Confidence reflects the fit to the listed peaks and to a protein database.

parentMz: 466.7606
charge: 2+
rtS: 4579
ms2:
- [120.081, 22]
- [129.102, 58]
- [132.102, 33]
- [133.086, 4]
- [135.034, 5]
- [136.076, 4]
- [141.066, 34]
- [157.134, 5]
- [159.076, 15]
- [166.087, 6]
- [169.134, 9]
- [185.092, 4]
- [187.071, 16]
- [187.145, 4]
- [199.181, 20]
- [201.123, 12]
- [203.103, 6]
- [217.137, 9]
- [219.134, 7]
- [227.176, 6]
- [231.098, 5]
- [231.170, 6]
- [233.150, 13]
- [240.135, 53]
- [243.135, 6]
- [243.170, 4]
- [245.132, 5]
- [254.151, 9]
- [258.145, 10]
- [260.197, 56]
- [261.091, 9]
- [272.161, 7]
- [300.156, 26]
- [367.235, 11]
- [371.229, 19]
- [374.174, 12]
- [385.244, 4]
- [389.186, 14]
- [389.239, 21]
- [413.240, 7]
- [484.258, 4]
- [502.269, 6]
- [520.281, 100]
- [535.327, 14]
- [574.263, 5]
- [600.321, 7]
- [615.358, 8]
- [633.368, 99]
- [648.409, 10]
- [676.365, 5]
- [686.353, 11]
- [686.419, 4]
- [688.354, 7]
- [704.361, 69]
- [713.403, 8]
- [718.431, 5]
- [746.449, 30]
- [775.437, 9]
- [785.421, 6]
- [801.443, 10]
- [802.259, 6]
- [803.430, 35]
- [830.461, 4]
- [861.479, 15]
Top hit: ADLLMEKL
Chance of being right: 0.75
Other contenders: ADIIMEKL 0.25
The sequence fits with Ile and with Leu.
Neutral mass: 931.507 Da
Identified fragments, taking the likeliest candidate:
y1: 132.102
y2: 260.197
y3: 389.239
y4: 520.281
y5: 633.368
y6: 746.449
y7: 861.479
b2: 187.071
b3: 300.156
b4: 413.240
y2-17: 243.170
y3-18: 371.229
y4-18: 502.269
y5-18: 615.358
a2: 159.076
a3: 272.161
a4: 385.244
LL-28 internal: 199.181
LM-28 internal: 217.137
LL internal: 227.176
EK-18 internal: 240.135
LM internal: 245.132
EK internal: 258.145
ME internal: 261.091
LME internal: 374.174
MEK internal: 389.186

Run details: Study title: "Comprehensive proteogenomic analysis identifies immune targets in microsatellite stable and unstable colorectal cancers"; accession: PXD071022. Species of origin: Homo sapiens. Sample conditions: material: primary tumor tissue (large intestine); clinical group: colorectal adenocarcinoma; extract: HLA class I peptides (W6/32 immunoprecipitation). Which protease was used? None; the peptides were measured undigested. Source instrument: Orbitrap Ascend.